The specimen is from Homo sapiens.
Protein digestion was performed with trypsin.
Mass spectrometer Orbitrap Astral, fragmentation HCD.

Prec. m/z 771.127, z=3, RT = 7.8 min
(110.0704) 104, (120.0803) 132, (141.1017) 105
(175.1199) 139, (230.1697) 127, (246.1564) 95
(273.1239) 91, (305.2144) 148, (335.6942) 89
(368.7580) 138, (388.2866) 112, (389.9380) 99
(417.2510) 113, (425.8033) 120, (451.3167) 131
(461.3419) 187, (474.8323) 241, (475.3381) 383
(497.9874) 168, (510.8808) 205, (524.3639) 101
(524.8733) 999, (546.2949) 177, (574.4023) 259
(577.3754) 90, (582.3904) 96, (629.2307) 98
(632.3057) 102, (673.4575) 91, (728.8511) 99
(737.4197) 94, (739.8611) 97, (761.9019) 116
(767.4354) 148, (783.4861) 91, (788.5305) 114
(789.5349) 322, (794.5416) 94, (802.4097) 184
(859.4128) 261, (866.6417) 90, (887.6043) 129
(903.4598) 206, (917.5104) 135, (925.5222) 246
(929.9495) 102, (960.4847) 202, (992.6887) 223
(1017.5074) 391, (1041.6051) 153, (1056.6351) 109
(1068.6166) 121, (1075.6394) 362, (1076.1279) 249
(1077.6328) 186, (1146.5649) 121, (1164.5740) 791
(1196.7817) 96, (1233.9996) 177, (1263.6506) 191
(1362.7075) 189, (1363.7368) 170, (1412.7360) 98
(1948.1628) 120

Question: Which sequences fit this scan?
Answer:
  (tmtpro)-K(tmtpro)LVVVFGGTGAQGGSVAR (very strong)

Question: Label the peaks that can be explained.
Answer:
imm F 120.08
y1 175.12
y2 246.16
whole tag 305.21
b2^2 425.80
b3^2 475.34
b4^2 524.87
y6 546.29
b5^2 574.40
y9 802.41
y10 903.46
y11 960.48
y12 1017.51
y13-H2O 1146.56
y13 1164.57
y14 1263.65
y15 1362.71

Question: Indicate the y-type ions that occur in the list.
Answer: y1, y2, y6, y9, y10, y11, y12, y13, y14 and y15.